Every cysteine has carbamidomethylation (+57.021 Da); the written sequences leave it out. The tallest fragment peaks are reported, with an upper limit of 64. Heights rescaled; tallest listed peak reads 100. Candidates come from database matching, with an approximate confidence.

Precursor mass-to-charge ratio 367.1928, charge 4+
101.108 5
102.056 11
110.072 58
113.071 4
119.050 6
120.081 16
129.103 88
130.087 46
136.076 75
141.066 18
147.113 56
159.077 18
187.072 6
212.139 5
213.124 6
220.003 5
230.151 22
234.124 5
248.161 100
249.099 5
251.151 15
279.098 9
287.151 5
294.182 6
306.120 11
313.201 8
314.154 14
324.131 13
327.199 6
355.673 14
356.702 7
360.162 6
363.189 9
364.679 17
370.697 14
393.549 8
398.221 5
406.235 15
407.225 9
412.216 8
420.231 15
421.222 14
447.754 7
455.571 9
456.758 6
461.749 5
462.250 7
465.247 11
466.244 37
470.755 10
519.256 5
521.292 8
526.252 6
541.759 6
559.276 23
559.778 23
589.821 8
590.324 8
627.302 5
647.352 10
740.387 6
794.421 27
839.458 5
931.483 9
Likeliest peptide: TGEHFRLVYDTK (prob. 55%); TGEHFRLVYN(+0.98)TK (prob. 35%)
The evidence is split between these peptides.
Fragment annotation (top candidate):
147.113,y(1)
248.161,y(2)
363.189,y(3)
526.252,y(4)
447.754,y(7)^2
521.292,y(8)^2
589.821,y(9)^2
393.549,y(9)^3
455.571,y(11)^3
159.077,b(2)
364.679,b(6)^2
421.222,b(7)^2
470.755,b(8)^2
129.103,y(1)-H2O
130.087,y(1)-NH3
230.151,y(2)-H2O
141.066,b(2)-H2O
355.673,b(6)-H2O^2
412.216,b(7)-H2O^2
461.749,b(8)-H2O^2
187.072,internal-GE
279.098,internal-YD
306.120,internal-GEH-H2O
324.131,internal-GEH
101.108,K immonium
102.056,E immonium
110.072,H immonium
120.081,F immonium
136.076,Y immonium
590.324,y(9)^2 iso1

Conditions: The sample was taken from Homo sapiens. Sample details: method: Q Exactive, LC-MS/MS. The sample was digested using trypsin. The peptide ions were fragmented by HCD.